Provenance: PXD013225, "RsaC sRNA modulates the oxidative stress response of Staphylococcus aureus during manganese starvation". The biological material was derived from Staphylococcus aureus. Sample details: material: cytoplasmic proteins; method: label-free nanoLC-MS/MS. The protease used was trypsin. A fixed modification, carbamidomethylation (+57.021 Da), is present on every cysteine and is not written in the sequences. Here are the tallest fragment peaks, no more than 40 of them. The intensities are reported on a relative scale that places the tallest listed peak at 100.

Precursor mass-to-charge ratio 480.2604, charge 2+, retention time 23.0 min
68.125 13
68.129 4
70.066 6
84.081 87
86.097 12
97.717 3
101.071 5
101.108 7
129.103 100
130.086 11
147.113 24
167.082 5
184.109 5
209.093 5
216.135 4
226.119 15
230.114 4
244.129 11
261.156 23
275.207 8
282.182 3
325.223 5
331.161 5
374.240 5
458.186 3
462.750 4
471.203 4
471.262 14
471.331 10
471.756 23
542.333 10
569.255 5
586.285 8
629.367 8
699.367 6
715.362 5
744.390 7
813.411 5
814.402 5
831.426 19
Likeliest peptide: KSDSPALNK
Confidence: 0.99
Modified residues: none; Molecular formula: C40H70N12O15; Calculated monoisotopic mass: 958.5084 Da; Precursor mass error: -2.2 ppm; Bond coverage: 7 of 8; Organism: Staphylococcus aureus
Peak assignments: 70.07 imm P; 84.08 imm K-NH3; 86.10 imm L/I; 101.11 a1; 129.10 y1-H2O; 130.09 y1-NH3; 147.11 y1; 216.14 b2; 244.13 y2-NH3; 261.16 y2; 282.18 internal-PAL; 331.16 b3; 374.24 y3; 542.33 y5; 569.26 b6-NH3; 586.29 b6; 629.37 y6; 699.37 b7; 744.39 y7; 813.41 b8; 814.40 y8-NH3; 831.43 y8